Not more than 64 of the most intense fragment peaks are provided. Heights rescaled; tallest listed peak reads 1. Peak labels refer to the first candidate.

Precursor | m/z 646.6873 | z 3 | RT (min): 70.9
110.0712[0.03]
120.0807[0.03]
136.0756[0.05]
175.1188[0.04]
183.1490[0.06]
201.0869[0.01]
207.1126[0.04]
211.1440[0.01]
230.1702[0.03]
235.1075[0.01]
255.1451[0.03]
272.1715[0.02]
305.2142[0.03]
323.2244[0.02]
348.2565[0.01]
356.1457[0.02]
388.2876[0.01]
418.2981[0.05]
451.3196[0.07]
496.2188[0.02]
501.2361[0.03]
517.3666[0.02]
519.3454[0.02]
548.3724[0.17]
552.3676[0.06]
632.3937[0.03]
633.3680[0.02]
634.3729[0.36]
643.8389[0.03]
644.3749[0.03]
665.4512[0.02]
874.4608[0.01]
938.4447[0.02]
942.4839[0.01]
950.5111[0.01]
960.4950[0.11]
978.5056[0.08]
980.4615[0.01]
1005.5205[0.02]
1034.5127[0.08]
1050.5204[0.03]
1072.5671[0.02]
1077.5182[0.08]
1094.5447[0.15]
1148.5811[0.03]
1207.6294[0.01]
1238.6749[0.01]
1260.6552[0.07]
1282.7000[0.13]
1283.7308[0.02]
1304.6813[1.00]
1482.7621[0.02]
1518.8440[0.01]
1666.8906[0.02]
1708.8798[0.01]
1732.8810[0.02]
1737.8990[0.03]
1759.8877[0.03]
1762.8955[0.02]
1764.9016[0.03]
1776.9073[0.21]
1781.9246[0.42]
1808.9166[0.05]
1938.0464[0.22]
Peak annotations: y1 (175.1188), internal PI-CO (183.1490), internal PI (211.1440), y2-NH3 (255.1451), y2 (272.1715), whole tag (305.2142), b1 (418.2981), b2 (519.3454), b3 (634.3729), y12-H2O++ (643.8389), y6 (644.3749), y9-NH3 (980.4615), y10-NH3 (1077.5182), y10 (1094.5447), y11 (1207.6294), y12 (1304.6813), b11 (1482.7621), b13 (1666.8906), parent (1938.0464)
Candidate: (tmtpro)-LTDPIPTTETSIAPR plus a sodium ion in place of a proton (+21.982 Da), site not determined
Posterior probability: 90%
Precursor neutral mass: 1937.040 Da

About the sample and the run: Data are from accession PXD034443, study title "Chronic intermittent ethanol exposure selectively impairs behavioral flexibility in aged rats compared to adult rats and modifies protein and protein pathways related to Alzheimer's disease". Material from Rattus norvegicus was analysed. Conditions of this sample: material: hippocampus; time: young adult (8 weeks old at start); tmt mix: ethanol gavage and water gavage rats; fraction: 22. The peptides come from proteins digested with trypsin. Instrument = Q Exactive HF.